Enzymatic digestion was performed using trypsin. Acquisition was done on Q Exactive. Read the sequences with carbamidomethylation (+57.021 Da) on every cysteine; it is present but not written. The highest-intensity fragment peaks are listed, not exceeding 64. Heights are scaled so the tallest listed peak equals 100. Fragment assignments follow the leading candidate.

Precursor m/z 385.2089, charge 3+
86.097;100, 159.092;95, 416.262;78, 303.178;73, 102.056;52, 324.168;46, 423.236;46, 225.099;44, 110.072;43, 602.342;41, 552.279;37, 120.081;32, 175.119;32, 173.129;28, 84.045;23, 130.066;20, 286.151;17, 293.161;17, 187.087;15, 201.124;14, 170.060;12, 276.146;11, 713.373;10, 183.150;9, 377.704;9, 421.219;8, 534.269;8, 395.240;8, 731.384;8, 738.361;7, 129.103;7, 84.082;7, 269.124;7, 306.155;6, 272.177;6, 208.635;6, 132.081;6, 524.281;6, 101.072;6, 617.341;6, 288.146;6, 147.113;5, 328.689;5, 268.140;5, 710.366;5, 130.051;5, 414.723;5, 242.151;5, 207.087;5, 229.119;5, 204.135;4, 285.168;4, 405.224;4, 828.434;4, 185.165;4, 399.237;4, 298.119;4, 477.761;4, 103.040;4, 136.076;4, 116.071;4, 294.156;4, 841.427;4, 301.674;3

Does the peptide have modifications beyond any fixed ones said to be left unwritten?
No reportable modification.

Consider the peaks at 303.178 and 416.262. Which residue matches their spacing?
The gap equals 113.084 and corresponds to leucine or isoleucine (L/I), which has a residue mass of 113.084.

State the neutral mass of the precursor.
The calculation (m/z − 1.00728) × 3 returns 1152.605 Da.

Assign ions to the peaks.
84.045: imm(E-H2O)
86.097: imm(L/I)
101.072: imm(Q)
102.056: imm(E)
110.072: imm(H)
159.092: imm(W)
175.119: y1
201.124: int(VE-CO)
207.087: b2-H2O
208.635: y3++
225.099: b2
229.119: int(VE)
242.151: int(IQ)
285.168: y2-H2O
286.151: y2-NH3
293.161: y4-NH3++
301.674: y4++
303.178: y2
306.155: b3-H2O
324.168: b3
395.240: a4
399.237: y3-NH3
405.224: b4-H2O
416.262: y3
423.236: b4
524.281: a5
534.269: b5-H2O
552.279: b5
602.342: y4
710.366: a6
713.373: y5-H2O
731.384: y5
738.361: b6

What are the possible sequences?
HSVVEWIQR [high]

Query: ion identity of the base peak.
For m/z 86.097, the assignment is imm(L/I): the immonium ion of leucine or isoleucine.

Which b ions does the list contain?
b2, b3, b4, b5 and b6.

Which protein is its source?
YbgC/FadM family acyl-CoA thioesterase (GPY51_11100, A0A6L9JSC0), residues 38 to 46.

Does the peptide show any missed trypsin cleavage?
No.